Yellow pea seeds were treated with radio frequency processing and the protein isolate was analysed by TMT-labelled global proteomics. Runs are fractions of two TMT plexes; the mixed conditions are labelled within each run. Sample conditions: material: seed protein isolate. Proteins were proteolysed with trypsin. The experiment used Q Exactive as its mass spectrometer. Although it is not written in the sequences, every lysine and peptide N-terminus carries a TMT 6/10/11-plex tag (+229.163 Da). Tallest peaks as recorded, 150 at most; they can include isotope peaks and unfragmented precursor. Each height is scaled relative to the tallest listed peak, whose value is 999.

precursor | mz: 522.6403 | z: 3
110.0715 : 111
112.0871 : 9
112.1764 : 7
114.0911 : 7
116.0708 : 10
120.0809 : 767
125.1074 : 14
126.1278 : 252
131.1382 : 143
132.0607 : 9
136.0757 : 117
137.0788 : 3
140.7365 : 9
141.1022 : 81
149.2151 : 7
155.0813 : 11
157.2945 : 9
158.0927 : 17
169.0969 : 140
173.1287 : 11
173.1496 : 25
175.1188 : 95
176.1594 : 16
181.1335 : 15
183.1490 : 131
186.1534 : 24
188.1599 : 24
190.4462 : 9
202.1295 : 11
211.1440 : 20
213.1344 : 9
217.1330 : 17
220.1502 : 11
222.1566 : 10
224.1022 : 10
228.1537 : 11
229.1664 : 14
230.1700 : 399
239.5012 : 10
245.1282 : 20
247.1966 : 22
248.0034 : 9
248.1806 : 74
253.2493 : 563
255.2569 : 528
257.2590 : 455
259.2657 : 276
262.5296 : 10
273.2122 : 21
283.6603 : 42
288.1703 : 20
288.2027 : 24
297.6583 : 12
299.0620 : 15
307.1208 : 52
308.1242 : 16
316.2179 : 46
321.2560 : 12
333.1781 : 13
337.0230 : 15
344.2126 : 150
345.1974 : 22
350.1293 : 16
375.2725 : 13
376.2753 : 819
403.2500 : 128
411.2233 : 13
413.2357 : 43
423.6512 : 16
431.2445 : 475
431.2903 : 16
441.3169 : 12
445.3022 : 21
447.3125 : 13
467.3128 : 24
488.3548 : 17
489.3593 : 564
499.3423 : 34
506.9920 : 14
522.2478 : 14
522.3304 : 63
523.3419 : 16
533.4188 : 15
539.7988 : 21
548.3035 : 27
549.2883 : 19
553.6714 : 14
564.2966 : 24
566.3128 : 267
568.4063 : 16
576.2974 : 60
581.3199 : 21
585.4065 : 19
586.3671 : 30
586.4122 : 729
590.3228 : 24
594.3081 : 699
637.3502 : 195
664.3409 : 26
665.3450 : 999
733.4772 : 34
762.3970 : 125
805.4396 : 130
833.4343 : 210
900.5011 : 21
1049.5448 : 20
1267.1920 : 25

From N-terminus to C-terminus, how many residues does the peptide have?
A total of 10 residues.

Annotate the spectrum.
665.3450 (b(4)+), 376.2753 (y(1)+), 120.0809 (imm F), 586.4122 (y(3)+), 594.3081 (b(3)+), 489.3593 (y(2)+), 431.2445 (b(2)+), 230.1700 (tag ion), 566.3128 (a(3)+), 126.1278 (reporter), 833.4343 (b(6)+), 637.3502 (a(4)+), 344.2126 (b(1)+), 131.1382 (reporter), 169.0969 (internal-AP), 183.1490 (internal-PL-CO), 805.4396 (a(6)+), 403.2500 (a(2)+), 762.3970 (b(5)+), 136.0757 (imm Y), 141.1022 (internal-AP-CO), 576.2974 (b(3)-H2O+), 316.2179 (a(1)+), 413.2357 (b(2)-H2O+), 733.4772 (y(4)+), 211.1440 (internal-PL), 245.1282 (internal-FP), 217.1330 (internal-FP-CO), 137.0788 (imm Y iso1)

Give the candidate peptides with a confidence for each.
  NSYAPAFPLK: very high

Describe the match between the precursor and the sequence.
Calculated m/z: 522.6412; error: -1.8 ppm.

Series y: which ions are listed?
y1, y2, y3 and y4.

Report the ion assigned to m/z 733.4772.
m/z 733.4772 is due to y(4)+, that is, the last 4 residues (FPLK), charge 1+.